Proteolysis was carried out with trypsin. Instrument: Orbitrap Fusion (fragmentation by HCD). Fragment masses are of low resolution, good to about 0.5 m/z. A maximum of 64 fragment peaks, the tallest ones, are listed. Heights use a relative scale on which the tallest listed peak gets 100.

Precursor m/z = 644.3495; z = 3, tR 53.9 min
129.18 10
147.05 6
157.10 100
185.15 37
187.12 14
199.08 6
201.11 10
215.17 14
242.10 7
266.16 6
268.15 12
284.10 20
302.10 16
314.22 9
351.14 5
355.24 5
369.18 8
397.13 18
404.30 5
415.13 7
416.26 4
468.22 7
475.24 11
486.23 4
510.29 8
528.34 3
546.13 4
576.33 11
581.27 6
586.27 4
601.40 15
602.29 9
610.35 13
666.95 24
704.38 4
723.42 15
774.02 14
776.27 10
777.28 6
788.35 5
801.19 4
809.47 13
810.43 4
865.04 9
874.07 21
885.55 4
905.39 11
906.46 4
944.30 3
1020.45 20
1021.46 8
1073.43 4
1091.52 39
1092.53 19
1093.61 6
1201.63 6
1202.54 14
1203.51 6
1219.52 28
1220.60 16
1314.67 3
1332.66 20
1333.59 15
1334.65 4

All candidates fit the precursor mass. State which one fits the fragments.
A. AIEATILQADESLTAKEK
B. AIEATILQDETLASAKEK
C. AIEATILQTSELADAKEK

Candidate A. b and y ions matched to peaks: 21 for A, 16 for B and 16 for C.

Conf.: 0.99
Ions assigned: 147.05 y1; 404.30 y3; 475.24 y4; 576.33 y5; 776.27 y7; 905.39 y8; 1020.45 y9; 1091.52 y10; 546.13 y10²⁺; 1219.52 y11; 610.35 y11²⁺; 1332.66 y12; 666.95 y12²⁺; 723.42 y13²⁺; 774.02 y14²⁺; 809.47 y15²⁺; 874.07 y16²⁺; 185.15 b2; 314.22 b3; 486.23 b5; 1201.63 y11-H2O; 1202.54 y11-NH3; 601.40 y11-H2O²⁺; 1314.67 y12-H2O; 865.04 y16-H2O²⁺; 468.22 b5-H2O; 581.27 b6-H2O; 157.10 a2; 777.28 y7 13C; 906.46 y8 13C; 1021.46 y9 13C; 1092.53 y10 13C; 1203.51 y11-NH3 13C; 1220.60 y11 13C; 1333.59 y12 13C